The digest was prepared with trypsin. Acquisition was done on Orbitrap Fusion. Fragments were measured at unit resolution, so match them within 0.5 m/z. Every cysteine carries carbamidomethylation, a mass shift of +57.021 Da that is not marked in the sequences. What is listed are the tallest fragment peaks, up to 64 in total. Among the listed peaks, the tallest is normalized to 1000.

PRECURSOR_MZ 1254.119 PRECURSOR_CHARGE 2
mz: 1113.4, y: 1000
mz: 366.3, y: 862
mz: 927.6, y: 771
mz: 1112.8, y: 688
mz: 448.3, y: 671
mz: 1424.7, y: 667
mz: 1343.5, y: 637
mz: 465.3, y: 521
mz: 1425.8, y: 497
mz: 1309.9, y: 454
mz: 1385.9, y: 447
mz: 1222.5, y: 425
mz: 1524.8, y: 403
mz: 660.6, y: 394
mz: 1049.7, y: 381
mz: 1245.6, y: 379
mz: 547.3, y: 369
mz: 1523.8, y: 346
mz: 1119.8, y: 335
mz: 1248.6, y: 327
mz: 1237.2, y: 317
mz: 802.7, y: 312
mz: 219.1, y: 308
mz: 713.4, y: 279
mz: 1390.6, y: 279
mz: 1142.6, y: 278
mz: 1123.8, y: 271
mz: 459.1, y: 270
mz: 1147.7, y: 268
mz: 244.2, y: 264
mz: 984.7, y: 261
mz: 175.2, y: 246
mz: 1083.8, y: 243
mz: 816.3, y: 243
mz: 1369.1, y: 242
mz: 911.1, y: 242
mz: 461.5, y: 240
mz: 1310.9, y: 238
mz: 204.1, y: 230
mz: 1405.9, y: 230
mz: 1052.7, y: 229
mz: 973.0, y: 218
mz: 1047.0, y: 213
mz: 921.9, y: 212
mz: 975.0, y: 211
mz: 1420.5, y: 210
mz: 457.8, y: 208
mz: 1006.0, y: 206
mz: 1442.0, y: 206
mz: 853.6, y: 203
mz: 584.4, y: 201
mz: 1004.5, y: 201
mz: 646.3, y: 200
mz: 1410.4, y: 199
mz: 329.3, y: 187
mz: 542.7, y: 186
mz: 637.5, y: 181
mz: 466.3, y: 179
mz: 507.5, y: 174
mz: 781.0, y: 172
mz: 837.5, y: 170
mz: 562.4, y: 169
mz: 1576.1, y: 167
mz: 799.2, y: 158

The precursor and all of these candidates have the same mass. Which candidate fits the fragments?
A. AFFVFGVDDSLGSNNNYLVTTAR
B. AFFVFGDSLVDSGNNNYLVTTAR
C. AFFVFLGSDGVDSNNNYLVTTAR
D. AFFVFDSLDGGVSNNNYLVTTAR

Answer: B

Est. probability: 99%
Peaks accounted for:
175.2	y1
448.3	y4
547.3	y5
660.6	y6
1222.5	y11
1309.9	y12
1424.7	y13
1523.8	y14
219.1	b2
366.3	b3
465.3	b4
984.7	b9
1083.8	b10
329.3	y3-18
1147.7	y10-18
584.4	a5
853.6	b8-18 or y16-18^2
466.3	b4 M+1
1310.9	y12 M+1
1425.8	y13 M+1
1524.8	y14 M+1